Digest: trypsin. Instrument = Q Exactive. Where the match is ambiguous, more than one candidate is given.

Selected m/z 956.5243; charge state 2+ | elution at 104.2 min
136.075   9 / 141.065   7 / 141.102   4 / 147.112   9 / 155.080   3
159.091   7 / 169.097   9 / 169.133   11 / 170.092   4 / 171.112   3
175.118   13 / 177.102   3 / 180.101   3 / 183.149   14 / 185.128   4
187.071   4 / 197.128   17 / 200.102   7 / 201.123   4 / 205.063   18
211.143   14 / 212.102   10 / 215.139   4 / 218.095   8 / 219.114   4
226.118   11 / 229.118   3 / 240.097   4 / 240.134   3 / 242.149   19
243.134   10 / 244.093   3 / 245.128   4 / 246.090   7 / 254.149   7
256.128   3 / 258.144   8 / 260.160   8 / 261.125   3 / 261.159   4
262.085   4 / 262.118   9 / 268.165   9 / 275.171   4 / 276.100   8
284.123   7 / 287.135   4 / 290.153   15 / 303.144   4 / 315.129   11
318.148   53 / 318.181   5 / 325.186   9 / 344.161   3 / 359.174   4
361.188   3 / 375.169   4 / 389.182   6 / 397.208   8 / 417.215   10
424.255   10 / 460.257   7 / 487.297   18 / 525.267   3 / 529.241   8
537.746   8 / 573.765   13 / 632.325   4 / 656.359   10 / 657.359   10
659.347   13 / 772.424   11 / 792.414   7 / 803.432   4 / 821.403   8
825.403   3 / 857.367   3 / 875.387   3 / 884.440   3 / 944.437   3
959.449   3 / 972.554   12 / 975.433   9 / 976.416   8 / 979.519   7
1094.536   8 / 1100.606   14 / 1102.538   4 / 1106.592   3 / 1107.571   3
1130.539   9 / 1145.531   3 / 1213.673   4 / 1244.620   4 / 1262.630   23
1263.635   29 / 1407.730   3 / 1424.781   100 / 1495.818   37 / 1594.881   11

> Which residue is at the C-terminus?
Arginine, written R.

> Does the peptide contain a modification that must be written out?
Yes. To report: oxidation on M1.

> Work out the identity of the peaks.
175.118	y1
487.297	y5
659.347	y7
772.424	y8
1100.606	y11
1424.781	y14
1495.818	y15
1594.881	y16
205.063	b2
318.148	b3
417.215	b4
141.065	b2-CH4SO
254.149	b3-CH4SO
424.255	b5-CH4SO
1407.730	b14-H2O
290.153	a3
242.149	int. AVA
244.093	int. GDA
268.165	int. VAP
325.186	int. PNL

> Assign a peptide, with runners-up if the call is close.
M[Oxidation]GLVAPNLQSLIGDAVAAR
Confidence: good, 90%
Other possibilities: nothing close
Another precursor seems to contribute: NM[Oxidation]ISGAAQADVALLMVPADGNFTTAIQK, charge 3, m/z 955.15; its peaks: y1 147.112, b2 262.085, y2 275.171, b3 375.169, y9 979.519, y10 1094.536, y12 1262.630